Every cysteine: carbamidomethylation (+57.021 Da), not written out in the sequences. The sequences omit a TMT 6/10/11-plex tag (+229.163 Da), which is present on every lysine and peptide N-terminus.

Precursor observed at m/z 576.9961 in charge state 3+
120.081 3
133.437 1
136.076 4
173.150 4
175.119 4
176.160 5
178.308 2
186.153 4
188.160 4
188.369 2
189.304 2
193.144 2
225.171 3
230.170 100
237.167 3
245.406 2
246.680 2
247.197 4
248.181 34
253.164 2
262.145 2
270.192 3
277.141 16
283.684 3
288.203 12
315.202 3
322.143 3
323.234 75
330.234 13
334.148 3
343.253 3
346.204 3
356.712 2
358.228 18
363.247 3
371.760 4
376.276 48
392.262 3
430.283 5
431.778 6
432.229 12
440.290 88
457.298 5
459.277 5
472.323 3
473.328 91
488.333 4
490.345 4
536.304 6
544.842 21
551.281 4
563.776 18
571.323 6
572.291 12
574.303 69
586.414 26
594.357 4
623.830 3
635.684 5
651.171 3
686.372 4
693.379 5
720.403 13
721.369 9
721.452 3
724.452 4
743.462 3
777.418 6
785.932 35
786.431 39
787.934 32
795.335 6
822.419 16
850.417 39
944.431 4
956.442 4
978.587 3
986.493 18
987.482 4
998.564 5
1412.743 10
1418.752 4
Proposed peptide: QTDFEHRIPK
Reliability: firm, 99%
Modified residues: only the fixed ones
Theoretical neutral mass: 1727.9724 Da
Mass error: -3.5 ppm
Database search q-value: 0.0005
Measured neutral mass: 1727.966 Da
Order taken from the database: none
Explained peaks:
intact tag: 230.170
y2: 473.328
y5^2+: 440.290
b3: 574.303
y1: 376.276
b5: 850.417
y3: 586.414
b1: 358.228
b7-NH3^2+: 563.776
a5: 822.419
a1: 330.234
b7^2+: 572.291
b4: 721.369
y5-NH3^2+: 431.778
p-NH3^3+: 571.323
a4: 693.379
b2: 459.277
b6: 987.482
y4^2+: 371.760
F immonium: 120.081
y4-NH3^2+: 363.247
y2^2+: 237.167
internal-RI: 270.192

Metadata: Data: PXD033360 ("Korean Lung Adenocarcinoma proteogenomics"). Sample organism: Homo sapiens. Conditions of this sample: material: lung tissue; clinical group: never-smoker lung adenocarcinoma without EGFR or ALK alteration; extract: tryptic peptides, high-pH reversed-phase fraction, global proteome; fraction: 12. Protein cleavage by trypsin. Precursors were fragmented using HCD; instrument: Q Exactive.